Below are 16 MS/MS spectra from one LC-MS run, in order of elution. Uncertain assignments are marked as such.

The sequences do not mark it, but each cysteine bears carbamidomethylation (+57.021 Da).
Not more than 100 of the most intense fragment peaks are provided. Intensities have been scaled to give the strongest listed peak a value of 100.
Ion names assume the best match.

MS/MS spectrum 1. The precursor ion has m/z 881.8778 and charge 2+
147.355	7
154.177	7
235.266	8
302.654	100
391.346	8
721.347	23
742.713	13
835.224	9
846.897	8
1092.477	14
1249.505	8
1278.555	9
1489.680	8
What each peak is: y6 (721.347), y10 (1092.477), y12 (1278.555)
Proposed peptides:
  AANNNGEGNEASTETQR (prob. 60%)

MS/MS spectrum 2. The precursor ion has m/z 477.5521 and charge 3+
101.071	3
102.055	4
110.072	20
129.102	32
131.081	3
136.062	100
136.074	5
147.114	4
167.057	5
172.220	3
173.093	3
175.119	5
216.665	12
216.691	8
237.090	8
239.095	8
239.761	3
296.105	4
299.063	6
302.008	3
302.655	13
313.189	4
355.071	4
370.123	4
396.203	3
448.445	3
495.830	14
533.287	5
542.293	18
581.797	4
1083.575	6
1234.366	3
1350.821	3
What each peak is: none made
Proposed peptides: unidentified

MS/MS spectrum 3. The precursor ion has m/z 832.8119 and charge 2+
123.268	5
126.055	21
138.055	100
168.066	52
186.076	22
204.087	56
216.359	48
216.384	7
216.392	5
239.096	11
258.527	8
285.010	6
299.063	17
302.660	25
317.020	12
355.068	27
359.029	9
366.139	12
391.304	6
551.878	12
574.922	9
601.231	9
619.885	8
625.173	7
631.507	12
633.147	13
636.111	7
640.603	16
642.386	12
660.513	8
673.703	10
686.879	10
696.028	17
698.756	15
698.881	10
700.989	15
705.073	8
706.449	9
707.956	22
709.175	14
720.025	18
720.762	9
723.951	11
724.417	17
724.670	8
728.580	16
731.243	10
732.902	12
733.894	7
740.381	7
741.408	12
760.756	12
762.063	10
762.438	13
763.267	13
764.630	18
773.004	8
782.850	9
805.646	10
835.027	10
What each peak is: none made
Proposed peptides: no confident match

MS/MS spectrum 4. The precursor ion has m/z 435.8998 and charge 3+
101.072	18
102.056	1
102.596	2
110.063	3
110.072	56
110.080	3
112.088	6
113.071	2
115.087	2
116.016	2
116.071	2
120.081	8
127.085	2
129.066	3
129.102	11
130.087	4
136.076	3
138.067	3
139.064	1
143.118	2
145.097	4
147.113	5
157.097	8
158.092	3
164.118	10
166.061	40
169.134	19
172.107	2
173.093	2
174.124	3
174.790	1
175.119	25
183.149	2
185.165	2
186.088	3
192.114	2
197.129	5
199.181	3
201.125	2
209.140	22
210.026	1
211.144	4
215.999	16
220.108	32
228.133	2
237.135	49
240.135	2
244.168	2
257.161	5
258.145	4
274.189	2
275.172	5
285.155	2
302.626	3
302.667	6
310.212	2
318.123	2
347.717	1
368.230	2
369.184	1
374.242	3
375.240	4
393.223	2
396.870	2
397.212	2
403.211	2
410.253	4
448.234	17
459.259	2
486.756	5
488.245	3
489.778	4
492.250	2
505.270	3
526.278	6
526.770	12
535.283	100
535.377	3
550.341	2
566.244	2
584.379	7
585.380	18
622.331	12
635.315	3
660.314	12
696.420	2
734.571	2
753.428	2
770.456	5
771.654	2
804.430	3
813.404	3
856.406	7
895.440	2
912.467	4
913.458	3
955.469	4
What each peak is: imm. H (110.072), imm. R-NH3 (112.088), int. VG-CO (129.102), int. VG (157.097), y1-NH3 (158.092), int. PV-CO (169.134), y1 (175.119), int. PV (197.129), a2 (209.140), b2 (237.135), y2-NH3 (318.123), int. PVGR (410.253), y3 (448.234), y8++ (486.756), y9-H2O++ (526.278), y9-NH3++ (526.770), y9++ (535.283), int. PVGRPD (622.331), y5 (660.314), y7-NH3 (856.406), y8-NH3 (955.469)
Proposed peptides:
  VHPVGRPDLCR (prob. 90%)

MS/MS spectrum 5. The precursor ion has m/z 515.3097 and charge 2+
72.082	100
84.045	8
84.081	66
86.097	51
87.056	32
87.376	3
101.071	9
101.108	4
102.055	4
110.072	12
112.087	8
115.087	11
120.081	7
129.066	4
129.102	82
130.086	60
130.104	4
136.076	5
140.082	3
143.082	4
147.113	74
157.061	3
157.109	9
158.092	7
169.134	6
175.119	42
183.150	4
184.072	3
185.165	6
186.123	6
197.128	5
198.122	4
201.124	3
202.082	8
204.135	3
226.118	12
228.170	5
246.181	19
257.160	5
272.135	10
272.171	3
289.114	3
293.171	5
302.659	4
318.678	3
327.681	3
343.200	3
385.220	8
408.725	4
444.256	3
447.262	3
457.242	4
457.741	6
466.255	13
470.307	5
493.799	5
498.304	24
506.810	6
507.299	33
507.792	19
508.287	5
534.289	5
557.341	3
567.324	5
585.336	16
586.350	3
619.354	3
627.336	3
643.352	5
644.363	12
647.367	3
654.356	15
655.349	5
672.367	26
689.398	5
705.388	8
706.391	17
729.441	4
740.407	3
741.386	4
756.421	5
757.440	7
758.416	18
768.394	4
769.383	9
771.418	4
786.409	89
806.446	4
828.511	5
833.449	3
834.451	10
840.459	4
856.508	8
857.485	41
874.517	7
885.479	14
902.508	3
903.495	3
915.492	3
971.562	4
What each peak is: none made
Proposed peptides: no reliable match

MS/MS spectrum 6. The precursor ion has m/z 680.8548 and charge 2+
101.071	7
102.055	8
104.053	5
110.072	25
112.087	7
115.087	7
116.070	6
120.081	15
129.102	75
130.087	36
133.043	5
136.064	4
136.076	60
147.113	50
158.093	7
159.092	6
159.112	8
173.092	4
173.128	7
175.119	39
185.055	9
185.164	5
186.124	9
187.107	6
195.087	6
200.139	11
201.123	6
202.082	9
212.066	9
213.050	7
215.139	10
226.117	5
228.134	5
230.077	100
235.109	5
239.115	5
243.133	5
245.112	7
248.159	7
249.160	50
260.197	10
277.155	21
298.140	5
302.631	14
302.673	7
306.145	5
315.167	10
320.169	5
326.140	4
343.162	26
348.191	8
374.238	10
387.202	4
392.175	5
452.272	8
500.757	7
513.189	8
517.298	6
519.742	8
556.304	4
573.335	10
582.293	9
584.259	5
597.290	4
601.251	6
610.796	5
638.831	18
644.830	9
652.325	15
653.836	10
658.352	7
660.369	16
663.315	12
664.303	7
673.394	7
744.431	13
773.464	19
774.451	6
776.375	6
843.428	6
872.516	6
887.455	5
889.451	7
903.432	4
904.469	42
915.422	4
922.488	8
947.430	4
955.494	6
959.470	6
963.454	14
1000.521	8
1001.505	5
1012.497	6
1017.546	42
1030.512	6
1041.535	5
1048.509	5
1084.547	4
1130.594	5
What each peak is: none made
Proposed peptides: unassigned

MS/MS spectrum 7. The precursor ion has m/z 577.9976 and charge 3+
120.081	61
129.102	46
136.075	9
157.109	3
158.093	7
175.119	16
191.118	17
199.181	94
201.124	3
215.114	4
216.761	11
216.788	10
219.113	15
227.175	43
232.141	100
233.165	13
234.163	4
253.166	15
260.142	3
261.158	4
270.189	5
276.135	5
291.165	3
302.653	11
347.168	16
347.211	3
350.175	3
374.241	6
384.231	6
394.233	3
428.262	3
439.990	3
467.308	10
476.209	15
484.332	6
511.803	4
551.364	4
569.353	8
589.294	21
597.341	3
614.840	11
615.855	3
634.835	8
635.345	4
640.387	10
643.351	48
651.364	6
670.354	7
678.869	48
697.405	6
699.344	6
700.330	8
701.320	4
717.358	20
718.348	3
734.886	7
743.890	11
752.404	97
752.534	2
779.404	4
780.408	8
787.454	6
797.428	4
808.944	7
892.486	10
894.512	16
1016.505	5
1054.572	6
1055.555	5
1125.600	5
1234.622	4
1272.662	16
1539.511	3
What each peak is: none made
Proposed peptides: unidentified

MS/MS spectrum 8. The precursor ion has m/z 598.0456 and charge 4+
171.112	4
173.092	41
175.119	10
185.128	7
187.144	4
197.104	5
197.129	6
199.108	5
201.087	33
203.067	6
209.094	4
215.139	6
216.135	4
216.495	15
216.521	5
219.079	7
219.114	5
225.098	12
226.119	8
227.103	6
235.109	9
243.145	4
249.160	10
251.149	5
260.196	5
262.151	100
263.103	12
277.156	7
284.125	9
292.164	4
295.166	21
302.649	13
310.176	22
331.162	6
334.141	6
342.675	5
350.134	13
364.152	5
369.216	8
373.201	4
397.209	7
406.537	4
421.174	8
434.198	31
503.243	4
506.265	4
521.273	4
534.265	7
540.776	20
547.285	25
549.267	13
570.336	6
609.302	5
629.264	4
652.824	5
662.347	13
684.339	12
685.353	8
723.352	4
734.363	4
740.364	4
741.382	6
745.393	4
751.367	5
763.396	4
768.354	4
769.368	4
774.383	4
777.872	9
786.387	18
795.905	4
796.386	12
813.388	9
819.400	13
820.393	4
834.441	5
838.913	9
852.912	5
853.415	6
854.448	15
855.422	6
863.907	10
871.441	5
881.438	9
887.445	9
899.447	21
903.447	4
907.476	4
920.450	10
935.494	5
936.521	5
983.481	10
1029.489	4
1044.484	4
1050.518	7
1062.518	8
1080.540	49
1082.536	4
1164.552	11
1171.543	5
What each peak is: none made
Proposed peptides: unassigned

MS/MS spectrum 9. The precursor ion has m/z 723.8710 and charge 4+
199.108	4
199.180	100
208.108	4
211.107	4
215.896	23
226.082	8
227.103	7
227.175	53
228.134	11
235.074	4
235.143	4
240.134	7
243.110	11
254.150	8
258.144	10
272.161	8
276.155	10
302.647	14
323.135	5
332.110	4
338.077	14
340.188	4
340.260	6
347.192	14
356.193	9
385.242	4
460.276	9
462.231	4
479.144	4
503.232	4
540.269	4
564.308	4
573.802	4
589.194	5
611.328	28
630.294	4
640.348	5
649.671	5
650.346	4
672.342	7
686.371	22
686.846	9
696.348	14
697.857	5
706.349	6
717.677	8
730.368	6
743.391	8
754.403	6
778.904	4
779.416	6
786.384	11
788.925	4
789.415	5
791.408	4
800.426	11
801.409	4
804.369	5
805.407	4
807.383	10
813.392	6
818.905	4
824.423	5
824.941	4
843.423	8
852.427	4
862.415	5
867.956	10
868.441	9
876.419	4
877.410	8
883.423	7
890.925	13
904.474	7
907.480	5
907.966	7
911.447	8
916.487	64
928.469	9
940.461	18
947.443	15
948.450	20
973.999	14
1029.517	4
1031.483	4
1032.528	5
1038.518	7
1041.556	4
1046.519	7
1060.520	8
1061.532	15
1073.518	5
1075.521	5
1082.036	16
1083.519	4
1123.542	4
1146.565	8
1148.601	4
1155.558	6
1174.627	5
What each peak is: none made
Proposed peptides: unknown

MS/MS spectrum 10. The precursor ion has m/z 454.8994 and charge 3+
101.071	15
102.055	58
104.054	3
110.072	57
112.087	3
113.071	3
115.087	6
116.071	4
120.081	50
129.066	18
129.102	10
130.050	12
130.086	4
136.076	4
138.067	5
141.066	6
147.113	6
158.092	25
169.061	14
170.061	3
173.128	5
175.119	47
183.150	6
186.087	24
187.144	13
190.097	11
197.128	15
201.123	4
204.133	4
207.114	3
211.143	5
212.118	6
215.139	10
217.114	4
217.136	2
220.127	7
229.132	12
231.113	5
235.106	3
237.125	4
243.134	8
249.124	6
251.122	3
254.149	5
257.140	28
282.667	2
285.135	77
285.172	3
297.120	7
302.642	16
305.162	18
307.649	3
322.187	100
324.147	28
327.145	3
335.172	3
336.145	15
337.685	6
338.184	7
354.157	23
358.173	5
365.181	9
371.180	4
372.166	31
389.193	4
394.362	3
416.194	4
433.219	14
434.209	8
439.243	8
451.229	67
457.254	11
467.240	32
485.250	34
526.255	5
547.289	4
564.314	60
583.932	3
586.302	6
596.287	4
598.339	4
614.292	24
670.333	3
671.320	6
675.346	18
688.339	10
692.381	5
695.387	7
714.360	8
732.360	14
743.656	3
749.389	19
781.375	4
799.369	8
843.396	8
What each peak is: none made
Proposed peptides: not identified

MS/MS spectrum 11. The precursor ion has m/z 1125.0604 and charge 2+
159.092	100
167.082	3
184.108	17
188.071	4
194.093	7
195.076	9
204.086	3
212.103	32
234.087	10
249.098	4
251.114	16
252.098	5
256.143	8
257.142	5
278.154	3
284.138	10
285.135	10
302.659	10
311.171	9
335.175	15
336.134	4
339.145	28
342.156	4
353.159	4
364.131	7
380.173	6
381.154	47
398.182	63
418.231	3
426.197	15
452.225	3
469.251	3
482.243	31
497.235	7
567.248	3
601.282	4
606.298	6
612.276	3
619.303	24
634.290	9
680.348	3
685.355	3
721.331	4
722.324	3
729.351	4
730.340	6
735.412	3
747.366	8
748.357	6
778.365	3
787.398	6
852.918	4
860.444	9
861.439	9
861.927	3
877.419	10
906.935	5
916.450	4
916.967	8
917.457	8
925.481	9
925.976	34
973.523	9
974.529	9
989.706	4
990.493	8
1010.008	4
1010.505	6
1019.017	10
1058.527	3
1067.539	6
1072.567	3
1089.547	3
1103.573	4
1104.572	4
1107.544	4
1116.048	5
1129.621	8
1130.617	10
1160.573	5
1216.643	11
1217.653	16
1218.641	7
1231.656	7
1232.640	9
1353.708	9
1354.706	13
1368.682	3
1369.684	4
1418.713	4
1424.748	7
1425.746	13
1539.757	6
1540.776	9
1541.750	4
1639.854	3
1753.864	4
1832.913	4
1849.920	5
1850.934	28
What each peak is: none made
Proposed peptides: none found

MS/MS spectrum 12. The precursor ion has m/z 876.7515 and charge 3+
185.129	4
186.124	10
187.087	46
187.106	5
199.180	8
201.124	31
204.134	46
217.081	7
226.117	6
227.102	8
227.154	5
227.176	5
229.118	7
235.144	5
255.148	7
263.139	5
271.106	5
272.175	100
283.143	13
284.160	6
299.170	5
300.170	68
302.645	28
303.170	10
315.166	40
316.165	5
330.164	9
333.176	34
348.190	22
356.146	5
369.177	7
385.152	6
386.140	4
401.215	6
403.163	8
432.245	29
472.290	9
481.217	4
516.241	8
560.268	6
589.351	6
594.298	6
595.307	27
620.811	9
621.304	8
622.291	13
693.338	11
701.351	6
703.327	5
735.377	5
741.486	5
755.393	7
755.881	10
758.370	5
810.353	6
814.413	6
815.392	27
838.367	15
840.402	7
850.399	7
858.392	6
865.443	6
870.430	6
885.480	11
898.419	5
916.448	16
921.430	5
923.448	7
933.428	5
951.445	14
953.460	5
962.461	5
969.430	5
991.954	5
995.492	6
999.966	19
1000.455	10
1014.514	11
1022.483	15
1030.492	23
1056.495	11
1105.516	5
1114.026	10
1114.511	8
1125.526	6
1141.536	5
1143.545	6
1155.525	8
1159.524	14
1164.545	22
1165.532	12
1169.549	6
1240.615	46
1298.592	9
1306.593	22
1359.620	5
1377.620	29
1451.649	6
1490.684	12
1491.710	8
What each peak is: none made
Proposed peptides: not identified
Seems to contain ions of: LWTDLGQEGHLAFENTGYYVEGK/3 at m/z 876.42, with y2 (204.134), b2 (300.170), y3 (333.176), b3 (401.215), y4 (432.245), b4 (516.241), y5 (595.307), y6 (758.370), b7 (814.413), y7 (815.392), y10 (1159.524), y11 (1306.593)

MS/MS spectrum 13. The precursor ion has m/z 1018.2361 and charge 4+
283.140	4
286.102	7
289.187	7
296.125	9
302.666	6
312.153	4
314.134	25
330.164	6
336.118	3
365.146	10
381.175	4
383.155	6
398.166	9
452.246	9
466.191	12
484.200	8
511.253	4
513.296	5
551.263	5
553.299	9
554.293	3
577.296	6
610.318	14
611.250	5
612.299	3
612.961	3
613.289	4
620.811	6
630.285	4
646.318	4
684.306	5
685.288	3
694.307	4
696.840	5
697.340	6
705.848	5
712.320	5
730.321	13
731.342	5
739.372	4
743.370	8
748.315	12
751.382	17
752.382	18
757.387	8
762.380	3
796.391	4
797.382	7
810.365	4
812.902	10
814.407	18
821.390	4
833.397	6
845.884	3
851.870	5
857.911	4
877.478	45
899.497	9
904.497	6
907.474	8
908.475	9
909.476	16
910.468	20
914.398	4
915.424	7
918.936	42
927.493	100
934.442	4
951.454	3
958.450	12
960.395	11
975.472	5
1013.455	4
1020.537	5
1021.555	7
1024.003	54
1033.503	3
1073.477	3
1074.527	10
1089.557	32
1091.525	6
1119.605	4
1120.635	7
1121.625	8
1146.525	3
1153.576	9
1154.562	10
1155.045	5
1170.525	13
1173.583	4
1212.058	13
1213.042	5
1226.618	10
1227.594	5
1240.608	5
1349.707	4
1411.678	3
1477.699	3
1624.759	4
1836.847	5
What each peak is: none made
Proposed peptides: unknown

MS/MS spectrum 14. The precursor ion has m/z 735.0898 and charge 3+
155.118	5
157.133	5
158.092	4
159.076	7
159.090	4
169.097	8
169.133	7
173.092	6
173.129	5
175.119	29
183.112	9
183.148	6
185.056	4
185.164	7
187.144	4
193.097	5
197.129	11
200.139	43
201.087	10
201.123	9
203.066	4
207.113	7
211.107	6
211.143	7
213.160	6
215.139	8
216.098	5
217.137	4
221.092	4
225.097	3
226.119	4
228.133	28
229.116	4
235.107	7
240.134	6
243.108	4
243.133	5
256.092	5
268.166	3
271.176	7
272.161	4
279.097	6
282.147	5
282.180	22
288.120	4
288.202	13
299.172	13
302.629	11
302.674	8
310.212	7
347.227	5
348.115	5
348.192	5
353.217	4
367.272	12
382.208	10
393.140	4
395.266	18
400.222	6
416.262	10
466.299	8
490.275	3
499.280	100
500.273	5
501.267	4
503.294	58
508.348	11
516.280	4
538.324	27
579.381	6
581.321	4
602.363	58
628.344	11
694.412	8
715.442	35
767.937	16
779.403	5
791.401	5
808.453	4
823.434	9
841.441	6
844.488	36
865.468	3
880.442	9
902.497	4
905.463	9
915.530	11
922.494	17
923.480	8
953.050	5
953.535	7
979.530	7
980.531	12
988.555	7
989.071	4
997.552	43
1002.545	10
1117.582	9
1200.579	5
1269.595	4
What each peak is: y1-NH3 (158.092), y1 (175.119), a2 (200.139), b2-NH3 (211.107), b2 (228.133), a3 (271.176), int. TLG (272.161), b3-NH3 (282.147), b3 (299.172), int. PVL (310.212), int. GVPV (353.217), b4-H2O (382.208), b4 (400.222), y10-H2O++ (490.275), y10++ (499.280), int. PVLLD (538.324), y15++ (767.937), y19++ (953.050), y10-H2O (979.530), y10-NH3 (980.531), y20++ (988.555), y10 (997.552)
Proposed peptides:
  NLATLGVPVLLDPGSGPTIGRR (prob. 90%)

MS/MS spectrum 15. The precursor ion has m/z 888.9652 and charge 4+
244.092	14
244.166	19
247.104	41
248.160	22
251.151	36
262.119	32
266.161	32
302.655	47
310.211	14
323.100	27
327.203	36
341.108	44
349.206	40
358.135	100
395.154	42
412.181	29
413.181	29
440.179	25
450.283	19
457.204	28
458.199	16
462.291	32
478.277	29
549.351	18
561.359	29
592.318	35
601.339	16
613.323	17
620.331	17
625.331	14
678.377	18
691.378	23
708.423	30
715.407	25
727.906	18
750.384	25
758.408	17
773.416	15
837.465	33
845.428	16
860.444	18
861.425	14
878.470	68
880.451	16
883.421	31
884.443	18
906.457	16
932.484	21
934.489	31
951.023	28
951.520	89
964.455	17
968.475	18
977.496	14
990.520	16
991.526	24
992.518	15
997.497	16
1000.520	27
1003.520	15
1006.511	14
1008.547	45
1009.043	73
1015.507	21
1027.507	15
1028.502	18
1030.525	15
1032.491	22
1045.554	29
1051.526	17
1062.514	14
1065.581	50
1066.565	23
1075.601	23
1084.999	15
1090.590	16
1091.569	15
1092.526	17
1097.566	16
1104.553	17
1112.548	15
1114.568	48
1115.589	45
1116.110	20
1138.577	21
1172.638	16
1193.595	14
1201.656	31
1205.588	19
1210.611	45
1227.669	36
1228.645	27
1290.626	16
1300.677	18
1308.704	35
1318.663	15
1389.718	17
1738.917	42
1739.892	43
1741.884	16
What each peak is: none made
Proposed peptides: no reliable match

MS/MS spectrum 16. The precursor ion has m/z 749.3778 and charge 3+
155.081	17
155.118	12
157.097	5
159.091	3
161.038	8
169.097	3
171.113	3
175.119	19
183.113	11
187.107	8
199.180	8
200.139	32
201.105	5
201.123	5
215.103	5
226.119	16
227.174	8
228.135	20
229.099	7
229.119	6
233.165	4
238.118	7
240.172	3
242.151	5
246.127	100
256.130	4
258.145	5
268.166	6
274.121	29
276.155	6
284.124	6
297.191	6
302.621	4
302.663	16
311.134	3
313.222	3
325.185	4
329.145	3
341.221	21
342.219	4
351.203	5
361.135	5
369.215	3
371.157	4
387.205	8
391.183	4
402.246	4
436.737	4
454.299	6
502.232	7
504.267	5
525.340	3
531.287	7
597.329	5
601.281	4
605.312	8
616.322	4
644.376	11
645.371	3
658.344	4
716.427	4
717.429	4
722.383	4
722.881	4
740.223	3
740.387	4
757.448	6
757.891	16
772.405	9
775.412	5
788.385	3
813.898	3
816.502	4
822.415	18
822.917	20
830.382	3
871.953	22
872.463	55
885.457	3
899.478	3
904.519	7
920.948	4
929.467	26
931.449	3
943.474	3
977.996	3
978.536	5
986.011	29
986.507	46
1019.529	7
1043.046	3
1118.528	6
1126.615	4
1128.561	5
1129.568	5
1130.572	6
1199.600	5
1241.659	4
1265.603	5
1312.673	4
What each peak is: none made
Proposed peptides: unassigned
Seems to contain ions of: NILIATGSDVIQFPGITIDEK/3 at m/z 748.74, with b2 (228.135), y2 (276.155), b3 (341.221), y3 (391.183), b4 (454.299), y4 (504.267), b5 (525.340), y5 (605.312)

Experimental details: Sample organism: Echinococcus multilocularis. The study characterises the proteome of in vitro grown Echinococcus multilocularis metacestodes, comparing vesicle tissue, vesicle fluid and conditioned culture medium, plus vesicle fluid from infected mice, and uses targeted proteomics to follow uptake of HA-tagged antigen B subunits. Sample conditions: material: metacestode vesicle tissue; method: nanoLC C18, Q Exactive, data-dependent label-free. The protease used was trypsin. These are HCD spectra.